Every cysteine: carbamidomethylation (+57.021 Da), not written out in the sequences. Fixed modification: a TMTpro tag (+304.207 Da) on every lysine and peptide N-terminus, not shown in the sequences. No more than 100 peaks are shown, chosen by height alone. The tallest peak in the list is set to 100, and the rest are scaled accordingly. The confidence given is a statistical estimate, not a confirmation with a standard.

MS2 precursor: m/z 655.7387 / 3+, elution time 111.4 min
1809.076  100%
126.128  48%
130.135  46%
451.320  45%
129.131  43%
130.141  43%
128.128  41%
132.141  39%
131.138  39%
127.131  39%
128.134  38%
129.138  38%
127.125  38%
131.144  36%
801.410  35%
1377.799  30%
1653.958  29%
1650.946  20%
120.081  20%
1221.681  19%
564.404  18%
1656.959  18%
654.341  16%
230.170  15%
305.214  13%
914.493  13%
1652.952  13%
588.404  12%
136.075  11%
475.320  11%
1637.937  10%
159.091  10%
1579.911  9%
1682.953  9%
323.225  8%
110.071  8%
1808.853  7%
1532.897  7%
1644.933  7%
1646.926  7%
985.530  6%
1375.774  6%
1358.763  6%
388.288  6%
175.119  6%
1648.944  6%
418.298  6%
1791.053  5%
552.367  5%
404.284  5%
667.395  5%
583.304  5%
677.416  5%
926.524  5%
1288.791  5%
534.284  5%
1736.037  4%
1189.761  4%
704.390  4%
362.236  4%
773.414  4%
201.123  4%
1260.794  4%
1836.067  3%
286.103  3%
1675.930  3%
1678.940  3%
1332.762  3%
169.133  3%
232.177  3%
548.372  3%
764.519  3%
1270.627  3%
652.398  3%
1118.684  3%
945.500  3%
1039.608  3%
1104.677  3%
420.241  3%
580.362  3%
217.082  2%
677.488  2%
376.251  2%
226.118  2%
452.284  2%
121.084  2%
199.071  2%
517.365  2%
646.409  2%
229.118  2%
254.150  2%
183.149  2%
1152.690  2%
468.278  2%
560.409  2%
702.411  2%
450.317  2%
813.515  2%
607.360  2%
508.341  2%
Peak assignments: none
Best candidate: unassigned
Precursor neutral mass: 1964.194 Da

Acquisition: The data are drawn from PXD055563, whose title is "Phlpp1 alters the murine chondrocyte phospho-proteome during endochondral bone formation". The sample derives from Mus musculus. Digestion was done with trypsin. MS/MS acquired on Orbitrap Fusion Lumos.